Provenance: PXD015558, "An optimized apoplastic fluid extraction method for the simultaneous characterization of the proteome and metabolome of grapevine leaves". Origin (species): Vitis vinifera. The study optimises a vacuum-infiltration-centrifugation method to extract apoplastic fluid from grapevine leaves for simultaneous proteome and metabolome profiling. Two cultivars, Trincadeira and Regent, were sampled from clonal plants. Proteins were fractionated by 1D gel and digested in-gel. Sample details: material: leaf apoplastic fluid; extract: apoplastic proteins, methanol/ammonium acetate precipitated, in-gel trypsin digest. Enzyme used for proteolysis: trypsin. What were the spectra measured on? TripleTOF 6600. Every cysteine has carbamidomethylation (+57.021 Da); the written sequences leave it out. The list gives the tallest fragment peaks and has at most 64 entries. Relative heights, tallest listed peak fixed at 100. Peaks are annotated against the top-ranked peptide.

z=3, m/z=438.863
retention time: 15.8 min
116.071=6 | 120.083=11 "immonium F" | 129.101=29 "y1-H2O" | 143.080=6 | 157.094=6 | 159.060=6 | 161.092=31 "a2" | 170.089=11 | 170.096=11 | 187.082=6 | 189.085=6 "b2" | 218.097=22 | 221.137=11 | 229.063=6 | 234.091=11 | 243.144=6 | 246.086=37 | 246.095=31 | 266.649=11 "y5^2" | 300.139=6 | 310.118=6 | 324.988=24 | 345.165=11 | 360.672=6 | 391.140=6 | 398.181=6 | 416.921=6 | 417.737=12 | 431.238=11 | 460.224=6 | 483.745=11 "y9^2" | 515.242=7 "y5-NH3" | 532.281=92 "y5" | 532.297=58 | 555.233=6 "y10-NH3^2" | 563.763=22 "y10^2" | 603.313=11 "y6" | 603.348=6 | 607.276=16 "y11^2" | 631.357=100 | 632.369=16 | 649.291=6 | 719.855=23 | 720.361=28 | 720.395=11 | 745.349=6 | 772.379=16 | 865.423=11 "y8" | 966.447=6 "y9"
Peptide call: TSCTFDAN(deam)GRGK (75%); or none of these (25%)